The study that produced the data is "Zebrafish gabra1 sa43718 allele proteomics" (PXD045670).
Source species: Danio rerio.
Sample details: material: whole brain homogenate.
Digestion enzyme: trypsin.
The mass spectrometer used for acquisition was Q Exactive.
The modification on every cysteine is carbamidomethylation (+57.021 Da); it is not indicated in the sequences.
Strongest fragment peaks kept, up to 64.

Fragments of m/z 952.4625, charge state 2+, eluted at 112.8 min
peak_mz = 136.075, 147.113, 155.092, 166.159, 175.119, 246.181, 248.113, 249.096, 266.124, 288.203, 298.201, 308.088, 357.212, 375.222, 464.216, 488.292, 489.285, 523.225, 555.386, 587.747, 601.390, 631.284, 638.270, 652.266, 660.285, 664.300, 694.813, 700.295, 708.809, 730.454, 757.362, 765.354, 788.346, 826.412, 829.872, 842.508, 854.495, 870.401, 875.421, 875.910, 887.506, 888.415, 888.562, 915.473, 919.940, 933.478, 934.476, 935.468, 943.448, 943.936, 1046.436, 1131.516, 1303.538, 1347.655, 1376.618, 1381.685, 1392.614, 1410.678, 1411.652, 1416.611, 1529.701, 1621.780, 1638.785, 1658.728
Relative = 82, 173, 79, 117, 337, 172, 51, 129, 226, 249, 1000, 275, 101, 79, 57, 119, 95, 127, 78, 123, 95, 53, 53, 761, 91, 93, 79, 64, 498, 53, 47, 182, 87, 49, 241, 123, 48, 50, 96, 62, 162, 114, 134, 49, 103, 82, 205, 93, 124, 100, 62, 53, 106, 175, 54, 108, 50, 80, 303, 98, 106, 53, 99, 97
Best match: HQQEHQEEQELLEVK
Reliability: confident, 99%
Alternative assignments: none in contention
Modified residues: none; Elemental formula: C80H126N24O30; Precursor error: +1.7 ppm; Backbone bonds with an ion: 11 of 14; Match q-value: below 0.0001; Observed mass: 1902.910 Da; Stretches of unproven order: H1-Q2, Q3-E4
Annotation: 147.113 is y1, 246.181 is y2, 248.113 is b2-H2O, 249.096 is b2-NH3, 266.124 is b2, 357.212 is y3-H2O, 375.222 is y3, 523.225 is b4, 587.747 is b9++, 601.390 is y5, 652.266 is b10++, 660.285 is b5, 700.295 is b11-NH3++, 708.809 is b11++, 765.354 is b12++, 788.346 is b6, 829.872 is b13++, 870.401 is b14-H2O++, 875.421 is y14-NH3++, 943.448 is p-H2O++, 943.936 is p-NH3++, 1046.436 is b8, 1303.538 is b10, 1381.685 is y11, 1416.611 is b11, 1529.701 is b12, 1621.780 is y13-NH3, 1638.785 is y13, 1658.728 is b13